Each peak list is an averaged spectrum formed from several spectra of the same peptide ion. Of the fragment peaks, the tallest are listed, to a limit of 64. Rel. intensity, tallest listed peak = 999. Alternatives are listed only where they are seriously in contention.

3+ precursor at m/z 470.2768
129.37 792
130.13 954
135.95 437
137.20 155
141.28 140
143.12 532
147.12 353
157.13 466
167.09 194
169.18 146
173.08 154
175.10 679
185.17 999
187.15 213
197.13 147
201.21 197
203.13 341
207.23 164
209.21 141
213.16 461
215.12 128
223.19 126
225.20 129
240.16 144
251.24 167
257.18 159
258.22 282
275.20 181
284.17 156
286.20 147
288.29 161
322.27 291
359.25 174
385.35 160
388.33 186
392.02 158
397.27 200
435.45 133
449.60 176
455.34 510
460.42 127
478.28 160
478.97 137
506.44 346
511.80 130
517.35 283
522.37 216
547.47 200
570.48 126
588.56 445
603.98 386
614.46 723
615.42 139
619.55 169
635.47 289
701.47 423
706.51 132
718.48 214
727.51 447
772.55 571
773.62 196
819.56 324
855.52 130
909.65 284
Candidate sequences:
* TTLALHAIAEIQK [near certain, 99%]
Elemental formula: C63H109N17O19
Order not fixed by the main ion series: A4-L5
Annotation: 147.12 -> y1, 275.20 -> y2, 388.33 -> y3, 517.35 -> y4, 588.56 -> y5, 701.47 -> y6, 772.55 -> y7, 909.65 -> y8, 455.34 -> y8++, 547.47 -> y10++, 603.98 -> y11++, 203.13 -> b2, 257.18 -> y2-H2O, 258.22 -> y2-NH3, 185.17 -> b2-H2O, 175.10 -> a2, 288.29 -> a3, 773.62 -> y7 13C

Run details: The sample was obtained from Zea mays. MS/MS fragmentation: HCD. Expect fragment mass errors of up to 0.5 m/z.